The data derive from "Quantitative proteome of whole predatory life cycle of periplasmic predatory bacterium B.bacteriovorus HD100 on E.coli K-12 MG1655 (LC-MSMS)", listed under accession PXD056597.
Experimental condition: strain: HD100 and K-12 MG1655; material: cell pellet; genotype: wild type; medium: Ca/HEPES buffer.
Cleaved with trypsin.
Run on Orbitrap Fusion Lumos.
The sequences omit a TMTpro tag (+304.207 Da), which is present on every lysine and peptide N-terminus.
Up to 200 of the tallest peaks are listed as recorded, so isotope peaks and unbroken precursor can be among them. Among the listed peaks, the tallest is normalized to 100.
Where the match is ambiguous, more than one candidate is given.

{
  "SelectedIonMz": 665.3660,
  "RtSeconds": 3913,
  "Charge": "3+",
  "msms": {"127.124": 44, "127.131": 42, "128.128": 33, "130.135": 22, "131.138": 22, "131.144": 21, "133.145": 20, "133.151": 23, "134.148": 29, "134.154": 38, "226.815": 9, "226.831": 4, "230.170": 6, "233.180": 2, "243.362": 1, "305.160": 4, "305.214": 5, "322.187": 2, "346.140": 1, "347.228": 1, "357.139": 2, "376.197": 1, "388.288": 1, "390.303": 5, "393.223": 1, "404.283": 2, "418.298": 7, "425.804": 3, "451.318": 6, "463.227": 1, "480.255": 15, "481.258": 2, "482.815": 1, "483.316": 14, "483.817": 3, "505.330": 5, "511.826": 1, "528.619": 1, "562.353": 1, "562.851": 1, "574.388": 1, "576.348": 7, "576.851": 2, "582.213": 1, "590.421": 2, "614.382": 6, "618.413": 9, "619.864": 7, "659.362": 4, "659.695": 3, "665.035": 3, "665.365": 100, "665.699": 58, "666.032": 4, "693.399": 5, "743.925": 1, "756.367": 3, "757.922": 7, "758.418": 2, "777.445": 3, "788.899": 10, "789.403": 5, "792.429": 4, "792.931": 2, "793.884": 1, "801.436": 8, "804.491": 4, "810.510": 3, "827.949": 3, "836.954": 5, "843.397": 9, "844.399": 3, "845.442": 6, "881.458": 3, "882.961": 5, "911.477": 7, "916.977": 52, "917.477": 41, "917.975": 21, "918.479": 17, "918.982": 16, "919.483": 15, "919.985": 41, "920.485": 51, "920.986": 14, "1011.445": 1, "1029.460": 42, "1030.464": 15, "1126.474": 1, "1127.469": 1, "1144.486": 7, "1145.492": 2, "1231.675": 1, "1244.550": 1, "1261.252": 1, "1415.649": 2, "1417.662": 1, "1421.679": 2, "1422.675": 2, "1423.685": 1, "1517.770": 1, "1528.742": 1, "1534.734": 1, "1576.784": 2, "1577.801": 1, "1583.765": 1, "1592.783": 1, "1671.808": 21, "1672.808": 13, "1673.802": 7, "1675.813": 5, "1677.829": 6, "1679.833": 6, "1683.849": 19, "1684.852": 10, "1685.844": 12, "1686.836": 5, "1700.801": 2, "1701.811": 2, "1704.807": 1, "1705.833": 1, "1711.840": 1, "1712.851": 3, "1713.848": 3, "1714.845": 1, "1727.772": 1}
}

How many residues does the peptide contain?
12 residues long.

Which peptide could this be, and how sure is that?
IKDGESFESAFR
How sure: confident, 99%

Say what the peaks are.
y2 +FR 322.19, y3 +A 393.22, y4 +S 480.26, y6 +FE 756.37, y7 +S 843.40, y9 +GE 1029.46, y10 +D 1144.49, y11 +K 1576.78, y11^2 788.90, b1 +I 418.30, b2^2 +K 425.80, b3^2 +D 483.32, b4^2 +G 511.83, b5^2 +E 576.35, b6^2 +S 619.86, b7^2 +F 693.40, b8^2 +E 757.92, b9^2 +S 801.44, b10^2 +A 836.95, y2-NH3 305.16, y3-NH3 376.20, y4-NH3 463.23, y9-H2O 1011.45, y10-H2O 1126.47, y10-NH3 1127.47, b9-H2O^2 792.43, b10-H2O^2 827.95, a1 390.30, prec-H2O^3 659.36, prec^3 665.37, tag ion 305.21, tag reporter 127.12, tag reporter 127.13, tag reporter 128.13, tag reporter 130.14, tag reporter 131.14, tag reporter 131.14, tag reporter 133.15, tag reporter 133.15, tag reporter 134.15, tag reporter 134.15, y4 M+1 481.26, b3^2 M+1 483.82, b5^2 M+1 576.85, prec-H2O^3 M+1 659.70, prec^3 M+1 665.70, prec^3 M+2 666.03, b8^2 M+1 758.42, y11^2 M+1 789.40, b9-H2O^2 M+1 792.93, y7 M+1 844.40, y9 M+1 1030.46, y10 M+1 1145.49, y11 M+1 1577.80